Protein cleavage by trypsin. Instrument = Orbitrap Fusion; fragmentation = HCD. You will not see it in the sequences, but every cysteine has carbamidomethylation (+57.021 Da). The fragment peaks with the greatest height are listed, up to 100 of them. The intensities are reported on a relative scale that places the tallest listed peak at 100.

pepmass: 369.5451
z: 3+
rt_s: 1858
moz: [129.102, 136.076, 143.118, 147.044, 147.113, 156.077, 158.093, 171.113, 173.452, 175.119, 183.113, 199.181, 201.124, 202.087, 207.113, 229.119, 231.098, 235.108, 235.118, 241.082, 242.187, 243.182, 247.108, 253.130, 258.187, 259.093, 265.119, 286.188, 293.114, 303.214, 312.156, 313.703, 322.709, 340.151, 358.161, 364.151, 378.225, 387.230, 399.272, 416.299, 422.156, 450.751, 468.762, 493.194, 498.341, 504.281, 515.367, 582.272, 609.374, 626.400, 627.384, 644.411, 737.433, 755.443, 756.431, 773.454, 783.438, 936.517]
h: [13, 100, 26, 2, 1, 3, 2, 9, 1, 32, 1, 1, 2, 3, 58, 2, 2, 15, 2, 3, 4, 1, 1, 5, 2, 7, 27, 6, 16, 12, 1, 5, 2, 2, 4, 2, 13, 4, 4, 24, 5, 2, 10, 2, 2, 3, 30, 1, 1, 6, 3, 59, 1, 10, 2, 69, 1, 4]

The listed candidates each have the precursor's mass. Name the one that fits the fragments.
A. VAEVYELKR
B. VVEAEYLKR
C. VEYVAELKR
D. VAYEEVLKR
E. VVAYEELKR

VAYEEVLKR, choice D. How many b and y ions does each candidate match? 7 for A, 4 for B, 5 for C, 13 for D and 4 for E.

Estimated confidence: 0.99
Labelled peaks: y1+ +R 175.119, y2+ +K 303.214, y3+ +L 416.299, y4+ +V 515.367, y4++ 258.187, y5+ +E 644.411, y5++ 322.709, y6+ +E 773.454, y6++ 387.230, y7+ +Y 936.517, y7++ 468.762, y8++ +A 504.281, b2+ +VA 171.113, y1-NH3+ 158.093, y2-NH3+ 286.188, y3-NH3+ 399.272, y4-NH3+ 498.341, y5-H2O+ 626.400, y5-NH3+ 627.384, y5-H2O++ 313.703, y6-H2O+ 755.443, y6-NH3+ 756.431, y6-H2O++ 378.225, a2+ 143.118, internal EV-CO 201.124, internal AY-CO 207.113, internal EV 229.119, internal EE-CO 231.098, internal AY 235.108, internal EE-H2O 241.082, internal LK 242.187, internal EE 259.093, internal YE-CO 265.119, internal YE 293.114, internal EEV-H2O 340.151, internal EEV 358.161, internal AYE 364.151, internal YEE 422.156, internal AYEE 493.194, imm. Y 136.076